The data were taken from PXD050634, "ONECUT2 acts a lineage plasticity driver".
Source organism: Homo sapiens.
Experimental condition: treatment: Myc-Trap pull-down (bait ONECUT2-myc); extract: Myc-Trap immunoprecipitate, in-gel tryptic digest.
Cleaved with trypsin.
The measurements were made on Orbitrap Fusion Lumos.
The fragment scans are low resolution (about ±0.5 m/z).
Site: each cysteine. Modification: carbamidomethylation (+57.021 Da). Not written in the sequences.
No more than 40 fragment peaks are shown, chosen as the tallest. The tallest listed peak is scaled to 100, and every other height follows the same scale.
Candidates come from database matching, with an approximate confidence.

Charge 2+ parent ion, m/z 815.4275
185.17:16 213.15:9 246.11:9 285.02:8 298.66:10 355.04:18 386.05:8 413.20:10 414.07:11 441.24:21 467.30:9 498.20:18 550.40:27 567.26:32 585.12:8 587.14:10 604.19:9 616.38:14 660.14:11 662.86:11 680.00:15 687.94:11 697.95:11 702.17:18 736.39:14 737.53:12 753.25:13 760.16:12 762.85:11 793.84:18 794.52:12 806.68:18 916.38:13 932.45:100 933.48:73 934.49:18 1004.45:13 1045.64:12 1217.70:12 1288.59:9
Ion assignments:
550.40,y4
736.39,y6 +AD
932.45,y8 +PV
1045.64,y9 +L
760.16,y14^2+
213.15,b2 +(-17.03)-QT
441.24,b4 +DL
498.20,b5 +G
585.12,b6 +S
567.26,b6-H2O
185.17,a2
413.20,a4
806.68,prec-H2O^2+
933.48,y8 iso1
Likeliest peptide: (-17.03)-QTDLGSLPVADVLYR
Match probability: 99%
Modified residues: cyclisation to pyroglutamate on the N-terminus
Elemental formula: C73H116N18O24
Calculated mass: 1628.8410 Da
Mass error: -0.3 ppm
Cleavages seen: 8 of 14
Protein: Isoform 5 of Probable E3 ubiquitin-protein ligase HECTD4 (HECTD4, Q9Y4D8-5)
Residues: 248-262
Residues whose order the peaks leave open: D3-L4, P8-V9, A10-D11, V12-R15